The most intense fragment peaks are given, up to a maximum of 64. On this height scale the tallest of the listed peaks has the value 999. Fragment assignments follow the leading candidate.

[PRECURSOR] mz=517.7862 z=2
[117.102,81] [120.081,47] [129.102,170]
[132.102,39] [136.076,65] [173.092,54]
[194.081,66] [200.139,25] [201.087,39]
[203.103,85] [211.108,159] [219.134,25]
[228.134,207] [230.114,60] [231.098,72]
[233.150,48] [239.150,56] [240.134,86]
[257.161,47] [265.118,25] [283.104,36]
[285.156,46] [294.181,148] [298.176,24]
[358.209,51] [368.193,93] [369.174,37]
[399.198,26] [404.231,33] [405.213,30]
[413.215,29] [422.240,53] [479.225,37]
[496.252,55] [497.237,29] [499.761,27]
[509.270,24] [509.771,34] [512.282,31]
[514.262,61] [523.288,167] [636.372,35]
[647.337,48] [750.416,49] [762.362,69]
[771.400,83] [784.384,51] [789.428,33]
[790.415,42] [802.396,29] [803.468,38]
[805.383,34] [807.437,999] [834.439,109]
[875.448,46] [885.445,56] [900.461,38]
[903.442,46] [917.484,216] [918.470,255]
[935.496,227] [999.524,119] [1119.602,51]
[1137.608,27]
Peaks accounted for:
m/z 294.181: y2
m/z 422.240: y3
m/z 523.288: y4
m/z 636.372: y5
m/z 750.416: y6
m/z 807.437: y7
m/z 935.496: y8
m/z 228.134: b2
m/z 285.156: b3
m/z 399.198: b4
m/z 512.282: b5
m/z 404.231: y3-H2O
m/z 405.213: y3-NH3
m/z 789.428: y7-H2O
m/z 790.415: y7-NH3
m/z 917.484: y8-H2O
m/z 918.470: y8-NH3
m/z 211.108: b2-NH3
m/z 200.139: a2
m/z 257.161: a3
m/z 509.270: prec-NH3 2+
m/z 230.114: int TQ
m/z 358.209: int TQK
m/z 413.215: int QGNI
m/z 120.081: imm F
Proposed sequence: VQGNITQKF (prob. 99%)
Modified residues: none
Chemical formula: C46H75N13O14
Calculated mass: 1033.5556 Da
Cleavages seen: 7 of 8
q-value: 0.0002
From protein: Vacuolar protein sorting-associated protein 41 homolog (VPS41, P49754)
Species: Homo sapiens
Observed mass: 1033.558 Da
Residues the ladder does not order: K8-F9

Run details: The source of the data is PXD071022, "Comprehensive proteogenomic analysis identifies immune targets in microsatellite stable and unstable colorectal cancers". The sample was prepared from Homo sapiens. Sample details: material: primary tumor tissue (large intestine); clinical group: colorectal adenocarcinoma; extract: HLA class I peptides (W6/32 immunoprecipitation). The samples were not digested with a protease. What were the spectra measured on? Orbitrap Ascend.